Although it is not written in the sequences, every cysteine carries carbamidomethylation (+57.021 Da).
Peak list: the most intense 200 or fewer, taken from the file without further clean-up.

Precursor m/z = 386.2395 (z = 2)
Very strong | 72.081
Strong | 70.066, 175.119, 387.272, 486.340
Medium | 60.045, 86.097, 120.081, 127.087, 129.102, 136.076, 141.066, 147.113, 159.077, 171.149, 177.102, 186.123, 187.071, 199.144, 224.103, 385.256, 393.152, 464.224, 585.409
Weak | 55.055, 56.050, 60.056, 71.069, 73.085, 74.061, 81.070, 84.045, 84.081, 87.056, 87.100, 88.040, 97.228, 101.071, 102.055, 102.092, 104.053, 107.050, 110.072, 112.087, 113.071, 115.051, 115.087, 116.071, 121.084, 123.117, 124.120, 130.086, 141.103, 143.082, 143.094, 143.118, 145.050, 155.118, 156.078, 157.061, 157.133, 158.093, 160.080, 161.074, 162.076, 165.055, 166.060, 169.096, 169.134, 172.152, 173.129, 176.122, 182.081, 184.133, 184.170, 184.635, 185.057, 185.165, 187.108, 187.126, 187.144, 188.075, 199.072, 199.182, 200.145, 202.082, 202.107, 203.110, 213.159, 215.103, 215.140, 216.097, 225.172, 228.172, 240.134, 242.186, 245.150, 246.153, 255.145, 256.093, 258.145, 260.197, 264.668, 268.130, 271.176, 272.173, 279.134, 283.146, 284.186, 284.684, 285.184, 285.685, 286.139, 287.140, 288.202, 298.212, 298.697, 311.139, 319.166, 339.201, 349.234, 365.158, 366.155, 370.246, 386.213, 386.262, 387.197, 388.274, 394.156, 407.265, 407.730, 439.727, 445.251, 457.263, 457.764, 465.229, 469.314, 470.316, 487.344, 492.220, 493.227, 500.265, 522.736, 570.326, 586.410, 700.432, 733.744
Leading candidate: ADVVVLR (0.95)
Modified residues: none
Chemical formula: C34H62N10O10
Precursor mass error: -0.8 ppm
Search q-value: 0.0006
Taxon: Homo sapiens
Termini: one end was not made by the enzyme
Assignments: 175.119 is y1 +R, 288.202 is y2 +L, 486.340 is y4 +VV, 585.409 is y5 +V, 700.432 is y6 +D, 187.071 is b2 +AD, 286.139 is b3 +V, 158.093 is y1-17, 271.176 is y2-17, 370.246 is y3-17, 469.314 is y4-17, 268.130 is b3-18, 159.077 is a2, 258.145 is a3, 298.212 is VVV internal, 72.081 is Imm-V, 86.097 is Imm-L/I, 88.040 is Imm-D, 112.087 is Imm-R-17, 73.085 is Imm-V 13C, 87.100 is Imm-L/I 13C, 160.080 is a2 13C, 176.122 is y1 13C, 287.140 is b3 13C, 487.344 is y4 13C, 586.410 is y5 13C

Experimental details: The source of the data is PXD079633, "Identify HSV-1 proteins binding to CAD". The material is from Homo sapiens. The sample: strain: HEK293T; material: cell lysate; genotype: overexpression of Flag-tagged CAD; treatment: HSV-1 infection. The protease used was trypsin. Precursors were fragmented using HCD; instrument: Q Exactive.